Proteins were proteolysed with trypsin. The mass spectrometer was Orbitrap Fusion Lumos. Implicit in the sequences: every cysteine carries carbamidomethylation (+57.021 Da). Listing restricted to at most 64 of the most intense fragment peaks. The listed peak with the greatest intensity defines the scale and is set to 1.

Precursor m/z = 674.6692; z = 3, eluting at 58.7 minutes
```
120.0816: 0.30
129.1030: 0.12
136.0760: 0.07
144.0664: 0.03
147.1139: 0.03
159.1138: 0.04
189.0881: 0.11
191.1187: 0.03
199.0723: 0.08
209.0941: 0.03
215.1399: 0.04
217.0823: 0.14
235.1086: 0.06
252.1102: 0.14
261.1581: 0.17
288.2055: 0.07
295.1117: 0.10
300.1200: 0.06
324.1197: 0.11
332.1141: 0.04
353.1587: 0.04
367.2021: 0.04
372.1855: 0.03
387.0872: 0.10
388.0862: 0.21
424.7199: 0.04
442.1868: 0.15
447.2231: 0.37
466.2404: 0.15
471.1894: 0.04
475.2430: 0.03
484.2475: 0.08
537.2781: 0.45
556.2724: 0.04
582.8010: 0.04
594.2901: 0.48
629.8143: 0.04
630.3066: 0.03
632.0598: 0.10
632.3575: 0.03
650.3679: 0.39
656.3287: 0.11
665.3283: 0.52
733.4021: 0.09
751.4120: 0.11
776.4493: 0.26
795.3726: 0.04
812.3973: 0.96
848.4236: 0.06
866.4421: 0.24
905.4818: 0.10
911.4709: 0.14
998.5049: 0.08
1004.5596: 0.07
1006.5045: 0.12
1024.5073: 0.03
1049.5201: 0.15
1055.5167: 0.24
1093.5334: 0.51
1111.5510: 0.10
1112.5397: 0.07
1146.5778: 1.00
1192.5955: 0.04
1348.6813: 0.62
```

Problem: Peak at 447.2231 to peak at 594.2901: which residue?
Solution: The peaks are 147.0670 apart, matching phenylalanine (F) with residue mass 147.0684.

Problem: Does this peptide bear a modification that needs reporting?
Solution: No modifications to list.

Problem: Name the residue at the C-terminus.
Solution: Lysine (K).

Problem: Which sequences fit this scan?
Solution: NHTLALTDTGSVFAFGENK (confident)

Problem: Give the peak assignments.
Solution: 812.3973 y7+, 665.3283 y6+, 1093.5334 b11-H2O+, 594.2901 y5+, 537.2781 b5+, 650.3679 b6+, 447.2231 y4+, 120.0816 immonium F, 866.4421 b8+, 1055.5167 y10+, 261.1581 y2+, 466.2404 b4+, 911.4709 y8+, 217.0823 int(TD), 252.1102 b2+, 129.1030 y1-H2O+, 1006.5045 b10-H2O+, 189.0881 int(TD-CO), 751.4120 b7+, 1111.5510 b11+, 733.4021 b7-H2O+, 484.2475 b9++, 998.5049 y9+, 199.0723 int(TD-H2O), 848.4236 b8-H2O+, 367.2021 b7-H2O++, 795.3726 y7-NH3+, 1192.5955 b12-H2O+, 353.1587 b3+, 424.7199 b8-H2O++, 556.2724 b11++, 215.1399 int(TL), 147.1139 y1+, 475.2430 b9-H2O++, 1024.5073 b10+, 372.1855 y3-H2O+, 632.3575 b6-H2O+